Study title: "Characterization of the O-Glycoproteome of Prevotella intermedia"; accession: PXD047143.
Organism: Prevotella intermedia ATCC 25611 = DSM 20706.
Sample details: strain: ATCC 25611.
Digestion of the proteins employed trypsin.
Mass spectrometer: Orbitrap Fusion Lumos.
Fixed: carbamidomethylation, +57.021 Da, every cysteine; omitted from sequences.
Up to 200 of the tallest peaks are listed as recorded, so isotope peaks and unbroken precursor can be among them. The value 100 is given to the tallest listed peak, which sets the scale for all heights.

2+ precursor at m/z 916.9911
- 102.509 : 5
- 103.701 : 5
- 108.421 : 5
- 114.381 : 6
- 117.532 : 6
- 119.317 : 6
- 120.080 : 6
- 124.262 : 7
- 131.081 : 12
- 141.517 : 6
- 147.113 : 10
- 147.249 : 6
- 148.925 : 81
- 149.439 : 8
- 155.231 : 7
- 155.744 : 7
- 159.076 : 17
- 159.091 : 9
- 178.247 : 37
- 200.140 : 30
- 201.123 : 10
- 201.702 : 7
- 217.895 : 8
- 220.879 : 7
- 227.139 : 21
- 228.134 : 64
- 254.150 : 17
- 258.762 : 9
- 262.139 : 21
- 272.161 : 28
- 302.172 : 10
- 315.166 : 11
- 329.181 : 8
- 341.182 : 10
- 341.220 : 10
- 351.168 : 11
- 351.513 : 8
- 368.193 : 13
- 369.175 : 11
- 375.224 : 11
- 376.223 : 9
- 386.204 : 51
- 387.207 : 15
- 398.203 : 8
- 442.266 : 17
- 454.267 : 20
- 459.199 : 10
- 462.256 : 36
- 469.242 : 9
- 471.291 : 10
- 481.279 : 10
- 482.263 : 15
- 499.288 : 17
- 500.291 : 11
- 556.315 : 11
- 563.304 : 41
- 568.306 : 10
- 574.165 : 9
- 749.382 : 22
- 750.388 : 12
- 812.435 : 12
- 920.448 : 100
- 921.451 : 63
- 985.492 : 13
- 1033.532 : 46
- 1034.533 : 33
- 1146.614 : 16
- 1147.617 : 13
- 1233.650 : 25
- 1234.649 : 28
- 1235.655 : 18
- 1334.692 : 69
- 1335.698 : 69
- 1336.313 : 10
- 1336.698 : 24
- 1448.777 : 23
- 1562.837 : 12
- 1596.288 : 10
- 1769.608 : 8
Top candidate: SAINITSLLGNWTSLDK - confident, 99%
Monoisotopic mass: 1831.9680 Da; Explained intensity: 70%; Bonds covered: 14 of 16; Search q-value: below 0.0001; Neutral mass: 1831.968 Da
Explained peaks: 920.448 y8, 1335.698 y12 13C, 1334.692 y12, 228.134 IN internal, 921.451 y8 13C, 386.204 b4, 1033.532 y9, 563.304 y5, 462.256 y4, 1034.533 y9 13C, 200.140 IN-CO internal, 272.161 b3, 1234.649 y11 13C, 1233.650 y11, 1336.698 y12 13C2, 749.382 y6, 262.139 y2, 1235.655 y11 13C2, 159.076 b2, 254.150 b3-H2O, 499.288 b5, 442.266 INIT internal, 1146.614 y10, 482.263 b5-NH3, 387.207 b4 13C, 368.193 b4-H2O, 1147.617 y10 13C, 131.081 a2, 750.388 y6 13C, 375.224 y3, 369.175 b4-NH3, 500.291 b5 13C, 201.123 SL internal, 147.113 y1, 471.291 a5, 341.220 INI internal, 481.279 b5-H2O, 459.199 GNWT internal, 302.172 ITS internal, 159.091 imm(W), 329.181 NIT internal